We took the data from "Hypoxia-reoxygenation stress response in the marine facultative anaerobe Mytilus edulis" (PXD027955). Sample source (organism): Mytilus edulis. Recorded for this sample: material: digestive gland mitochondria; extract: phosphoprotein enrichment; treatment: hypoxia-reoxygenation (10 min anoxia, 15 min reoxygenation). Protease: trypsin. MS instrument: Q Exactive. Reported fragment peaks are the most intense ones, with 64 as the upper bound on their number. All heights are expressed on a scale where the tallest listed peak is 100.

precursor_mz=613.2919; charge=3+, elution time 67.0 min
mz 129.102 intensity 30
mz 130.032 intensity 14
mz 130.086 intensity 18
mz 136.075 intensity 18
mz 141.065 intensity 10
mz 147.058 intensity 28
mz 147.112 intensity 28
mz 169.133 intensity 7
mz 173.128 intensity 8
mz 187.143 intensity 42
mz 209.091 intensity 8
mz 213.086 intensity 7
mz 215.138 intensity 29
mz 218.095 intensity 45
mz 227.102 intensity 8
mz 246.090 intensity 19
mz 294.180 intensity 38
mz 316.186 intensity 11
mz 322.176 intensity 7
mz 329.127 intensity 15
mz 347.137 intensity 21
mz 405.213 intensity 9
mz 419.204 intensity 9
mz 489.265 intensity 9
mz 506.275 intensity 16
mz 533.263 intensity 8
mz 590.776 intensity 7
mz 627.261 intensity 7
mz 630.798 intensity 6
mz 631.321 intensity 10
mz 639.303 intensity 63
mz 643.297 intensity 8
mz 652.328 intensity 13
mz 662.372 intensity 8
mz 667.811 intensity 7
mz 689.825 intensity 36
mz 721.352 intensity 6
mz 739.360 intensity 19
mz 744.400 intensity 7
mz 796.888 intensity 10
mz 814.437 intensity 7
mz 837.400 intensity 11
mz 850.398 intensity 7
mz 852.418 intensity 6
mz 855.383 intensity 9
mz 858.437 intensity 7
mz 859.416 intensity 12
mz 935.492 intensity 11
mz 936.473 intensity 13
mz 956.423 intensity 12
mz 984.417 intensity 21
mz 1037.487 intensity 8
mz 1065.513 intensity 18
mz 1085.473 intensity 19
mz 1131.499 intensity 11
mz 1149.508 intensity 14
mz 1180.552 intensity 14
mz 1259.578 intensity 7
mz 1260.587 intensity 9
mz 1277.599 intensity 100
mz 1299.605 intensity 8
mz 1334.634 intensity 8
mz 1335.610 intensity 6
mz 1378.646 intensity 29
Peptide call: C[Propionamide]ATITPDEERVEEFK (prob. 0.75)
Precursor neutral mass: 1836.854 Da
Annotated peaks: 147.112 y1; 294.180 y2; 936.473 y7; 1065.513 y8; 533.263 y8 2+; 1180.552 y9; 590.776 y9 2+; 1277.599 y10; 639.303 y10 2+; 1378.646 y11; 689.825 y11 2+; 796.888 y13 2+; 246.090 b2; 347.137 b3; 129.102 y1-H2O; 130.086 y1-NH3; 405.213 y3-H2O; 1259.578 y10-H2O; 329.127 b3-H2O; 147.058 a1; 218.095 a2; 187.143 internal TI-CO; 213.086 internal PD; 215.138 internal TI; 316.186 internal TIT; 1260.587 y10-H2O iso1